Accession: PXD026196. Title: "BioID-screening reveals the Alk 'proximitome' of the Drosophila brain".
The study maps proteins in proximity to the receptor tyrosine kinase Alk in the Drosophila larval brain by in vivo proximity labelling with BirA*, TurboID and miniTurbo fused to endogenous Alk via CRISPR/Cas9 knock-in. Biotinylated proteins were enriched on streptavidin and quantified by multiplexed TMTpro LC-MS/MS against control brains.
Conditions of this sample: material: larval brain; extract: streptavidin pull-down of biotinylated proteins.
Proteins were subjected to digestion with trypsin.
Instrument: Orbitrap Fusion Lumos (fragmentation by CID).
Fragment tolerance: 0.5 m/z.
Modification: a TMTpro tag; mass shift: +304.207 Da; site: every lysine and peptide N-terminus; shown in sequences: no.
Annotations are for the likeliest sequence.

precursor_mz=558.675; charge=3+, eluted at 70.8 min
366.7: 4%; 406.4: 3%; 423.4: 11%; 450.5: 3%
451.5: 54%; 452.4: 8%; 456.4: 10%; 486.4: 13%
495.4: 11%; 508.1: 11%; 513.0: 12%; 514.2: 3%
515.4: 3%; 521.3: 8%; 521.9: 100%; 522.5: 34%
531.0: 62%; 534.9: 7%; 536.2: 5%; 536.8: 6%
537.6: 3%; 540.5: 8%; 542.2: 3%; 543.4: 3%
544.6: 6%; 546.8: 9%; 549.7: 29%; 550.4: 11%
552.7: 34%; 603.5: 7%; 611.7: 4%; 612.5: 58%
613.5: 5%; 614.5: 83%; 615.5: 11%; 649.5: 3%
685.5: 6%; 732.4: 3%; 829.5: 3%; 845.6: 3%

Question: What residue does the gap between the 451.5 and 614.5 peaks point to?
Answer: Subtraction gives 163.0, which matches the residue mass of tyrosine (Y) (163.1).

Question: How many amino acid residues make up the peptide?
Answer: Its length is 10 residues.

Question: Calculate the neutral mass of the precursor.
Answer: It comes to 1673.003 Da, via (m/z − 1.00728) × 3.

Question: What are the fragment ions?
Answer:
b5++	423.4
y1+	451.5
y1+ isotope	452.4
b7-H2O++	486.4
b7++	495.4
b8-H2O++	521.9
b8++	531.0
prec-H2O+++	552.7
b9++	612.5
y2+	614.5
y2+ isotope	615.5
y3+	685.5
b4+	732.4
y5+	829.5
b5+	845.6

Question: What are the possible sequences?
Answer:
1) SVQLLGSAYK, 99%

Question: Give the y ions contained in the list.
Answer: y1, y2, y3 and y5.